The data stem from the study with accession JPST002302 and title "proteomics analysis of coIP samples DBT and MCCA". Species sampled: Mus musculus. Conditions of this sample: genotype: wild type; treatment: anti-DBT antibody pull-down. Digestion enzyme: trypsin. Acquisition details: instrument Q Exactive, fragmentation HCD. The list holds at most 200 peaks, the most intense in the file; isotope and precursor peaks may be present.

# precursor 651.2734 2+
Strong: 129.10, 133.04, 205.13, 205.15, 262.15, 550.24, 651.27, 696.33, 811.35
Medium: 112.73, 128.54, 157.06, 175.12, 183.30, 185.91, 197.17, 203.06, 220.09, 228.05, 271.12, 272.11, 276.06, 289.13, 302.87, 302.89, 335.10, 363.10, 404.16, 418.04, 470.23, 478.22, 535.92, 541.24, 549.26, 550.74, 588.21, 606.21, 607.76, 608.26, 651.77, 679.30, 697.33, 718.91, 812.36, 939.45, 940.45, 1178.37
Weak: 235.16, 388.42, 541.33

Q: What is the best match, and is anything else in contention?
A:
1. SDC(+57.02)KDFASESR: 99%

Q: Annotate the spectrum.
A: 133.04 = immonium C(cam), 175.12 = y1, 203.06 = b2, 262.15 = y2, 276.06 = int. DC(+57.02), 289.13 = int. C(+57.02)K, 335.10 = a3, 363.10 = b3, 404.16 = int. DC(+57.02)K, 470.23 = y8++, 478.22 = y4, 541.24 = y9-H2O++, 549.26 = y5, 550.24 = y9++, 550.74 = y9++ isotope, 588.21 = b5-H2O, 606.21 = b5, 607.76 = y10++, 608.26 = y10++ isotope, 651.27 = parent++, 651.77 = parent++ isotope, 679.30 = y6-NH3, 696.33 = y6, 697.33 = y6 isotope, 811.35 = y7, 812.36 = y7 isotope, 939.45 = y8, 940.45 = y8 isotope

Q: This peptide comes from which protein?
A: Heat shock protein 75 kDa, mitochondrial (Trap1, Q9CQN1), residues 261 to 271.

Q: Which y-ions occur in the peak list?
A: y1, y2, y4, y5, y6, y7, y8, y9 and y10.

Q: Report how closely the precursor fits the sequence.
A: Error in ppm: -2.4 (calculated m/z 651.2750).